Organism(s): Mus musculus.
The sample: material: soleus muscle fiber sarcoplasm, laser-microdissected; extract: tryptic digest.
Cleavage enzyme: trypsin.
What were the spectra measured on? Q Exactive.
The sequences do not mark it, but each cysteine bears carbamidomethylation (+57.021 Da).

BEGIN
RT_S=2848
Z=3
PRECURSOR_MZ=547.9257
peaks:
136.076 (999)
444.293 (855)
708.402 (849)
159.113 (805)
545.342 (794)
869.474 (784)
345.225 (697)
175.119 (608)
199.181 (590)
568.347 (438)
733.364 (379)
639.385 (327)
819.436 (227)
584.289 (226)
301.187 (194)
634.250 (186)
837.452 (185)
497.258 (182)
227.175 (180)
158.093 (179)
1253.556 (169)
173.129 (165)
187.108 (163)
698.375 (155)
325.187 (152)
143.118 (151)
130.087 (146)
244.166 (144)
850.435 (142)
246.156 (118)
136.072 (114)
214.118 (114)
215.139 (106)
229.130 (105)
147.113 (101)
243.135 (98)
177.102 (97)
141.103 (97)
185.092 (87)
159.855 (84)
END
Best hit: SVTTDDDAEYTVVAR (99%)
Mods: none; Chemical formula: C68H108N18O29; Calculated mass: 1640.7530 Da; Explained intensity: 55%; Bond coverage: 9 of 14; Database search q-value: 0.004; From protein: Titin (Ttn, A2ASS6); Peptide ends: one end was not made by the enzyme; Order not fixed by the main ion series: S1-V2, D5-A8
Ions assigned:
m/z 175.119: y(1)
m/z 246.156: y(2)
m/z 345.225: y(3)
m/z 444.293: y(4)
m/z 545.342: y(5)
m/z 708.402: y(6)
m/z 837.452: y(7)
m/z 1253.556: y(11)
m/z 187.108: b(2)
m/z 158.093: y(1)-NH3
m/z 229.130: y(2)-NH3
m/z 819.436: y(7)-H2O
m/z 159.113: a(2)
m/z 136.076: imm. Y